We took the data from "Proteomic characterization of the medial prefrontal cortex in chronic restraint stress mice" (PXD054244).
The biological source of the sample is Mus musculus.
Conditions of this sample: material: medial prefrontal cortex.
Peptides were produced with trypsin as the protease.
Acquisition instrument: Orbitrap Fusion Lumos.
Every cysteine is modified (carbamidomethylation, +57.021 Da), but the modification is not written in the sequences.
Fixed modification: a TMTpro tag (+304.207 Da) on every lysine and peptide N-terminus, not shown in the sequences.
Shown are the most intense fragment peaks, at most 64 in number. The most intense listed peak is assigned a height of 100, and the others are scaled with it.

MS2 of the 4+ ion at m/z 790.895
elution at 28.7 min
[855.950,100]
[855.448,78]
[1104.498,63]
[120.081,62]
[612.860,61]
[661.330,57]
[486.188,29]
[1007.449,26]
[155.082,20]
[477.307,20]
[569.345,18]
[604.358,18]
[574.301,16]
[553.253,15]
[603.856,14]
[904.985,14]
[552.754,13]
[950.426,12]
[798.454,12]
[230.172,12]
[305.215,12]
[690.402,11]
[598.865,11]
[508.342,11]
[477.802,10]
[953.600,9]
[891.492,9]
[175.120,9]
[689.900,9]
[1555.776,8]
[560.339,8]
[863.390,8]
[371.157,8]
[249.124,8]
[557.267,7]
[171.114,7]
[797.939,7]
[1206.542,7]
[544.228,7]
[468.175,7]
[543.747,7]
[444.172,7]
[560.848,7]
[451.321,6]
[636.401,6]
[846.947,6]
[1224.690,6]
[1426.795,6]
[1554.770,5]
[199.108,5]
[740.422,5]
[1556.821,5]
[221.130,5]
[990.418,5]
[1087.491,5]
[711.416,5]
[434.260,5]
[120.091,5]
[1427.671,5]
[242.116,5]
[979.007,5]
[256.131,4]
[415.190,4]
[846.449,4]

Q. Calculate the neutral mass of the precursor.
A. Neutral mass = 4 × (m/z − 1.00728) = 3159.551 Da.

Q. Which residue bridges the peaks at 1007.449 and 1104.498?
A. Gap of 97.049 observed, consistent with residue mass 97.053 for proline (P).

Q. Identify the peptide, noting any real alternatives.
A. SKEPSSPGTDDVFTPGSSDSPSSQR
Confidence: 0.99
Next best: -

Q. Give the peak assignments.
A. immonium F = 120.081, internal PG = 155.082, internal TP-CO = 171.114, y1+ = 175.120, internal TP = 199.108, internal FT-CO = 221.130, internal SPG = 242.116, internal FT = 249.124, internal PGT = 256.131, whole tag = 305.215, internal PGTD = 371.157, internal PGSSD = 444.172, b3++ = 477.307, internal PGTDD = 486.188, y11-H2O++ = 543.747, y11++ = 552.754, y11++ isotope = 553.253, y5-NH3+ = 557.267, b5-H2O++ = 560.339, b5++ = 569.345, y5+ = 574.301, b6-H2O++ = 603.856, b6-H2O++ isotope = 604.358, b6++ = 612.860, y6+ = 661.330, b8++ = 689.900, b8++ isotope = 690.402, b9++ = 740.422, b10++ = 797.939, b11-H2O++ = 846.449, b11-NH3++ = 846.947, b11++ = 855.448, b11++ isotope = 855.950, y8+ = 863.390, b12++ = 904.985, y9+ = 950.426, b3+ = 953.600, y10-NH3+ = 990.418, y10+ = 1007.449, y11+ = 1104.498

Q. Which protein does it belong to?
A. Sodium/hydrogen exchanger 1 (Slc9a1, Q61165), residues 771 to 795.

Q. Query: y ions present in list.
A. y1, y5, y6, y8, y9, y10 and y11.

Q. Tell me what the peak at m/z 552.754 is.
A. At m/z 552.754 the ion is y11++, which denotes the last 11 residues (PGSSDSPSSQR), charge 2+.